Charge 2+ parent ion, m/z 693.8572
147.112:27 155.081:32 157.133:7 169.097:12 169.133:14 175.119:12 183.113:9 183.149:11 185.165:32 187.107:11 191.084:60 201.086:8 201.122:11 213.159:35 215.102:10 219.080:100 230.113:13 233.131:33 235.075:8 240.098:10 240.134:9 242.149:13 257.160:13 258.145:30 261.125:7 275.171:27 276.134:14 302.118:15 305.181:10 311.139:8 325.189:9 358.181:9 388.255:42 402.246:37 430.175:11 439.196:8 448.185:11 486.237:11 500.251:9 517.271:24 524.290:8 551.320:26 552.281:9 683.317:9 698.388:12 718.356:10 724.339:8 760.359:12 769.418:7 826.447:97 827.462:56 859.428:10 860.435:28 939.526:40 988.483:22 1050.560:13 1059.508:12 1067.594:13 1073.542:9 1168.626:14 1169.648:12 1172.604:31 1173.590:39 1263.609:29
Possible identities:
* M[+15.9949]ATQIGAFYLQK: 99%
Molecular formula: C63H99N15O18S; Mass error: -1.1 ppm; Neutral mass: 1385.700 Da; Residues the ladder does not order: M1-A2
Fragment matches: 147.112 is y1+; 155.081 is b2-CH4SO+; 191.084 is a2+; 219.080 is b2+; 230.113 is internal TQ; 242.149 is internal QI; 257.160 is y2-H2O+; 258.145 is y2-NH3+; 275.171 is y2+; 276.134 is internal GAF; 302.118 is b3-H2O+; 311.139 is internal FY; 388.255 is y3+; 430.175 is b4-H2O+; 439.196 is internal GAFY; 448.185 is b4+; 551.320 is y4+; 552.281 is internal FYLQ; 698.388 is y5+; 769.418 is y6+; 826.447 is y7+; 939.526 is y8+; 1050.560 is y9-NH3+; 1067.594 is y9+; 1168.626 is y10+

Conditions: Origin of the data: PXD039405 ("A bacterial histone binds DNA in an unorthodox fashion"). Experimental condition: organism: Bdellovibrio bacteriovorus; material: cells; extract: whole cell extract; method: Q Exactive, HCD, 120 min gradient. Digestion: trypsin. Precursors were fragmented using HCD.